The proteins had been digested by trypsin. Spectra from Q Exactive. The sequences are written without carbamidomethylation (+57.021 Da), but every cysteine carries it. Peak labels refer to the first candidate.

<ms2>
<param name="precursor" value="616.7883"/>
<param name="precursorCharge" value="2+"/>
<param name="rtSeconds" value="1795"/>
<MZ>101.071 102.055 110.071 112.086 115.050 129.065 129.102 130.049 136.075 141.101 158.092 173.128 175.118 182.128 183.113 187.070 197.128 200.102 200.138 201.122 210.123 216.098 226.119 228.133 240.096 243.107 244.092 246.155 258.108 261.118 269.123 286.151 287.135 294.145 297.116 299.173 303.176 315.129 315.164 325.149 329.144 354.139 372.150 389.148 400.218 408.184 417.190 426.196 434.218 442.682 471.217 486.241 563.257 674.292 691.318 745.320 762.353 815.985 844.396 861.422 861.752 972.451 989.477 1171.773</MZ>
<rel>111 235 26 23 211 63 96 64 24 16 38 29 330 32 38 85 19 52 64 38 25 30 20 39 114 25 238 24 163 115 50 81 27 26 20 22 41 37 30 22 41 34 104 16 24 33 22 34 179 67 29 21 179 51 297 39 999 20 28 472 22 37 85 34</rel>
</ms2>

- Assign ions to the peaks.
  762.35	y_6
861.42	y_7
175.12	y_1
691.32	y_5
244.09	b_3
102.06	imm. E
115.05	b_2
434.22	y_3
563.26	y_4
258.11	internal EQ
240.10	internal EQ-H2O
101.07	imm. Q
372.15	b_4
187.07	internal GE
989.48	y_8
286.15	y_2-NH3
200.14	internal QV-CO
200.10	internal AQ
674.29	y_5-NH3
303.18	y_2
329.14	internal AQE
745.32	y_6-NH3
228.13	internal QV
158.09	y_1-NH3
315.13	internal GEQ
972.45	y_8-NH3
354.14	b_4-H2O
216.10	a_3
471.22	b_5
844.40	y_7-NH3
112.09	imm. R-NH3
417.19	y_3-NH3
299.17	internal QVA
486.24	y_8-H2O++
297.12	internal GEQ-H2O
389.15	internal QEM

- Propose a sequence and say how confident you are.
  GGEQVAQEMQR
Posterior probability: 0.99

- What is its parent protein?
  Methyl-accepting chemotaxis protein (HMPREF9195_00042, A0AA87THI4, Treponema medium), residues 648 to 658.

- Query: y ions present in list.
  y1, y2, y3, y4, y5, y6, y7 and y8.